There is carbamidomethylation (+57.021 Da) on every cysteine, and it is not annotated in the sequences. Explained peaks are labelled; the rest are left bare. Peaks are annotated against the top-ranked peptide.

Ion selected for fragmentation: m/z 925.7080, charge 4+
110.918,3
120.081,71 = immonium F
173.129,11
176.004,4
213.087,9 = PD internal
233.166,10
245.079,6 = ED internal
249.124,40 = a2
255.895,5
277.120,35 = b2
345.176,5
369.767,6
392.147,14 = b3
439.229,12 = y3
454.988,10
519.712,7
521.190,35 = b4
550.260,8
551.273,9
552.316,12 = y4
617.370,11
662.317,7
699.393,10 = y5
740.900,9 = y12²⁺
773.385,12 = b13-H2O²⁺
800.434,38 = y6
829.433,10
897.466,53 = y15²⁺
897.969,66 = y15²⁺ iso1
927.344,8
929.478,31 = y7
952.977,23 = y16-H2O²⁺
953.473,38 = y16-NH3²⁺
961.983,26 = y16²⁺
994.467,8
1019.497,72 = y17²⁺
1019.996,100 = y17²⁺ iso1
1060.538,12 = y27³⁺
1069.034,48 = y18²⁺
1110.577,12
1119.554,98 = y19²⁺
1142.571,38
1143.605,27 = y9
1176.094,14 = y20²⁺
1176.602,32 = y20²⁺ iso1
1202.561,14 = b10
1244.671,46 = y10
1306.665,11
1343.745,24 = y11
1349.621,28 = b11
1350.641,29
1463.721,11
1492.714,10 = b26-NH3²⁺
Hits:
1. FEDEPDLKDLFITVDEPESHVTTIETFITYR, 0.99
Mods: none
Chemical formula: C168H251N37O57
Monoisotopic mass: 3698.7880 Da
Error: +4.0 ppm
Intensity explained: 83%
Source protein: Sorting nexin-7 (SNX7, Q9UNH6)
Location: 23-53
Taxon: Homo sapiens
Observed mass: 3698.803 Da
Order not shown by the fragments: F1-E2, P5-L10, P17-S19, T23-I24, T29-R31

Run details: Origin (species): Homo sapiens. Digestion was done with trypsin. The fragments were produced by HCD.